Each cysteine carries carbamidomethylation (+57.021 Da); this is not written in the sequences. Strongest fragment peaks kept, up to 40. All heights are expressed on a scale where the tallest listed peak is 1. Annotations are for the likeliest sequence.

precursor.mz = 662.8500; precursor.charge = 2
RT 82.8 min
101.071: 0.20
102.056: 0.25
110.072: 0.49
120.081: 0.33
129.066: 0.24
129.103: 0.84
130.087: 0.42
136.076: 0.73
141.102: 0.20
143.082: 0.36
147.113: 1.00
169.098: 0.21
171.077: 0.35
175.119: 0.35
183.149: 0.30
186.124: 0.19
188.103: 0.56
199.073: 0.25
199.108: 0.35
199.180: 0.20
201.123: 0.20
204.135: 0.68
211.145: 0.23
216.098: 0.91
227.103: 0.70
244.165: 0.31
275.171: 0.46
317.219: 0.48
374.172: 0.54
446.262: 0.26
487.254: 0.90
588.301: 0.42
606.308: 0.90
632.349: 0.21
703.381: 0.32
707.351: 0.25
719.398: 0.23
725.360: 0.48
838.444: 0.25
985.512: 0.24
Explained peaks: {"y1": 147.113, "y3": 275.171, "y6": 588.301, "y7": 725.360, "y9": 985.512, "y11++": 606.308, "b2": 211.145, "b4": 487.254, "b7": 838.444, "y1-H2O": 129.103, "y1-NH3": 130.087, "y2-NH3": 201.123, "y7-H2O": 707.351, "a2": 183.149, "internal GA-CO": 101.071, "internal GA": 129.066, "internal TP": 199.108, "internal PE": 227.103, "internal PEF": 374.172, "imm E": 102.056, "imm H": 110.072, "imm F": 120.081}
Plausible peptides: {"IPEFIHTPDGAK": 0.99}
Modifications: none
Chemical formula: C61H93N15O18
Precursor error: +2.4 ppm
Backbone bonds with an ion: 9 of 11
From protein: Pumilio domain-containing protein 12 (puf-12, Q09622)
Neutral mass: 1323.685 Da

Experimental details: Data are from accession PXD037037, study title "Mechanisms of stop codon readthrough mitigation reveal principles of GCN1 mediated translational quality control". The study covers Caenorhabditis elegans and Homo sapiens. Protein digestion was performed with trypsin. Setup: Q Exactive HF, HCD.